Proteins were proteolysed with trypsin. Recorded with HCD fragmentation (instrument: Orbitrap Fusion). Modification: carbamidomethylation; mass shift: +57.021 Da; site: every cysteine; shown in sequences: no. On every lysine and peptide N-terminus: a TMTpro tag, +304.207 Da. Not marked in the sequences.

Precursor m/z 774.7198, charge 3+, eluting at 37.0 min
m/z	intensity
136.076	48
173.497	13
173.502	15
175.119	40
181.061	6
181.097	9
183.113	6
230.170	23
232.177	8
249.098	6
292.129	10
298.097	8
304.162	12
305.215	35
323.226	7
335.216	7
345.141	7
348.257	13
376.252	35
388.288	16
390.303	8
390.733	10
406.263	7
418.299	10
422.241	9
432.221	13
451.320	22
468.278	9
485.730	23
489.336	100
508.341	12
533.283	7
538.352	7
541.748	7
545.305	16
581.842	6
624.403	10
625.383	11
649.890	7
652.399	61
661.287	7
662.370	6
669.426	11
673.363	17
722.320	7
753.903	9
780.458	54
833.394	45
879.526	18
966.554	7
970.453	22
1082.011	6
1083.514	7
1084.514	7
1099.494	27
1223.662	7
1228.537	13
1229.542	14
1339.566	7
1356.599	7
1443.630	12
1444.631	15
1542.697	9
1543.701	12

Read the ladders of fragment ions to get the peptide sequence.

Given a precursor m/z of 774.7198 and a charge of 3+, the neutral mass equals 2321.138 Da.

From a start of water plus a proton (19.018), the y ions read from the C-terminal end:
y1 175.119: +156.101 = R
y2 304.162: +129.043 = E
y3 432.221: +128.059 = Q
y4 545.305: +113.084 = L/I
y5 673.363: +128.058 = Q
y6 833.394: +160.031 = C(+57.02)
y7 970.453: +137.059 = H
y8 1099.494: +129.041 = E
y9 1228.537: +129.043 = E
y10 1356.599: +128.062 = Q
y11 1443.630: +87.031 = S
y12 1542.697: +99.067 = V
Difference between MH+ and the last y ion: 779.45 = an unresolved gap

Reading from the N-terminal end, the b series starts at a proton (1.007):
b1 376.252: +375.245 = A with the terminal +304.21
b2 489.336: +113.084 = L/I
b3 652.399: +163.063 = Y
b4 780.458: +128.059 = Q
b5 879.526: +99.068 = V
b6 966.554: +87.028 = S
b8 1223.662: +257.108 = tentatively A + W, or E + Q, order unknown

Matched to ALYQVSQEEHCQLQER, 2321.139 Da calc. The mass differences alone cannot distinguish L from I.

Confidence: high
Assignments: 136.076 immonium Y, 175.119 y1, 292.129 int. YQ, 298.097 int. HC, 304.162 y2, 305.215 tag ion, 345.141 int. SQE, 348.257 a1, 376.252 b1, 432.221 y3, 485.730 y7(2+), 489.336 b2, 545.305 y4, 624.403 a3, 652.399 b3, 673.363 y5, 722.320 y11(2+), 780.458 b4, 833.394 y6, 879.526 b5, 966.554 b6, 970.453 y7, 1099.494 y8, 1223.662 b8, 1228.537 y9, 1229.542 y9 isotope, 1339.566 y10-17, 1356.599 y10, 1443.630 y11, 1444.631 y11 isotope, 1542.697 y12, 1543.701 y12 isotope